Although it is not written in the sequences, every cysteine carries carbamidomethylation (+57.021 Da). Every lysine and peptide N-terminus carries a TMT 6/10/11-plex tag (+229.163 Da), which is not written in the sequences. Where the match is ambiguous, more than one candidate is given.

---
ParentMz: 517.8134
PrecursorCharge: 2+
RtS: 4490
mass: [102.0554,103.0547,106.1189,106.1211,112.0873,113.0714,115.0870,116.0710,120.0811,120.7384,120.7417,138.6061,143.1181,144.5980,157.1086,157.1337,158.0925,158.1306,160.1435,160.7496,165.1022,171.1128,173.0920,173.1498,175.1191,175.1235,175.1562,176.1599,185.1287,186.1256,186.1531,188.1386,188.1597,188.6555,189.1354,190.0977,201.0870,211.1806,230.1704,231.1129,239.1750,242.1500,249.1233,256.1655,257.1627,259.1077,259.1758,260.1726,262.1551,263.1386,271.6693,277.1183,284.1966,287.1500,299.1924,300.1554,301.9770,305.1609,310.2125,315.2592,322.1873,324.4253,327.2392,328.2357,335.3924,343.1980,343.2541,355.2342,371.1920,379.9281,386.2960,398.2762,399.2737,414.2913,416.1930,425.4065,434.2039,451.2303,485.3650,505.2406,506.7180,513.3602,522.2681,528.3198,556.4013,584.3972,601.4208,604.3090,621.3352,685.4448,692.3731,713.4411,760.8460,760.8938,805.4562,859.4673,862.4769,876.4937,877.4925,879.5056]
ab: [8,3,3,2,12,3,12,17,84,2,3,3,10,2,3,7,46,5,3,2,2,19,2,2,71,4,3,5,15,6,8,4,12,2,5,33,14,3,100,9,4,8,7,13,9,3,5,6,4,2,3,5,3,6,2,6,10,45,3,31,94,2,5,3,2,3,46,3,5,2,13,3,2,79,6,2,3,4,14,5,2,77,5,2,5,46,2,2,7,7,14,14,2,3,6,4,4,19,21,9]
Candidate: LAVAEFR
P(correct): 99%
Modified residues: only the fixed ones
Chemical formula: C45[13C]4H80N11[15N]O12
Calculated mass: 1033.6123 Da
Precursor error: -0.1 ppm
Intensity explained: 72%
Bond coverage: 6 of 6
From protein: Hsc70Cb, isoform G (Hsp110, M9MSL3)
Neutral mass: 1033.612 Da
Peaks accounted for:
mz,ion
102.06,imm E
112.09,imm R-NH3
120.08,imm F
143.12,internal-AV-CO
157.11,y1-H2O
158.09,y1-NH3
171.11,internal-AV
173.09,internal-AE-CO
175.12,y1
201.09,internal-AE
230.17,whole tag
242.15,internal-AVA
249.12,internal-EF-CO
259.11,internal-EF-H2O
277.12,internal-EF
300.16,internal-VAE
305.16,y2-NH3
315.26,a1
322.19,y2
343.25,b1
371.19,internal-AVAE
386.30,a2
414.29,b2
434.20,y3-NH3
451.23,y3
485.37,a3
505.24,y4-NH3
513.36,b3
522.27,y4
556.40,a4
584.40,b4
604.31,y5-NH3
621.34,y5
685.44,a5
692.37,y6
713.44,b5

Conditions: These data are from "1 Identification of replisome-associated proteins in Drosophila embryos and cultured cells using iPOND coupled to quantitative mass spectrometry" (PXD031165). Material from Drosophila melanogaster was analysed. Sample details: material: whole embryos; time: 3-5 h after egg laying (post-MZT); extract: iPOND streptavidin pull-down of EdU-labelled nascent chromatin; multiplexed conditions: EdU pulse and thymidine chase replicates. Protease for the digest: trypsin. The peptide ions were fragmented by HCD.